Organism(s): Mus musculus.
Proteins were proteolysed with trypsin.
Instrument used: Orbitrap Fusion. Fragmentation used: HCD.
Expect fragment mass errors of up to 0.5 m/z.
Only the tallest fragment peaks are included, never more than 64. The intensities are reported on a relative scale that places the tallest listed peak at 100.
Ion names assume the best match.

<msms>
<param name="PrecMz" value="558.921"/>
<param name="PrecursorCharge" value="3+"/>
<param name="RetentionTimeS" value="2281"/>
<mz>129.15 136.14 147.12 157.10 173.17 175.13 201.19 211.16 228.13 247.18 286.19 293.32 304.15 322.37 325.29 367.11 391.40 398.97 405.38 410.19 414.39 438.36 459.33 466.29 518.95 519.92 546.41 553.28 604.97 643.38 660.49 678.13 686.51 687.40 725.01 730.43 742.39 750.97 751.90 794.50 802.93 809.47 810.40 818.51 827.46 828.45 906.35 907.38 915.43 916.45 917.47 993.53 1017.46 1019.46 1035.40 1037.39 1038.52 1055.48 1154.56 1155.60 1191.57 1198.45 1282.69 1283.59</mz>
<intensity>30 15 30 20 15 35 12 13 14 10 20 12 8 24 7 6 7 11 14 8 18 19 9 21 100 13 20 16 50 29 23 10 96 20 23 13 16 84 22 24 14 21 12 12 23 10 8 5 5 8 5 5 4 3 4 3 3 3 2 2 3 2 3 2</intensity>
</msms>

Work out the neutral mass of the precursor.
The neutral mass is 1673.741 Da, from (m/z − 1.00728) × 3.

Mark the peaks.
[(466.29, "y3 +YQR"), (518.95, "y7(2+)"), (604.97, "y9(2+) +GD"), (686.51, "y10(2+) +Y"), (794.50, "y12(2+) +SE"), (304.15, "b3 +SSE"), (1019.46, "y7-NH3"), (147.12, "a2"), (157.10, "b2-H2O or y1-H2O"), (175.13, "y1 or b2"), (286.19, "y2-NH3 or b3-H2O"), (750.97, "y11(2+) or b12(2+)"), (553.28, "prec-H2O(3+)"), (136.14, "immonium Y")]

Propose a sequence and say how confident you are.
SSEYGDLRWDYQR - near certain, 99%

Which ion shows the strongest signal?
That's y7(2+) at m/z 518.95, in other words the last 7 residues (LRWDYQR), charge 2+.

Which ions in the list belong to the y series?
y3, y7, y9, y10 and y12.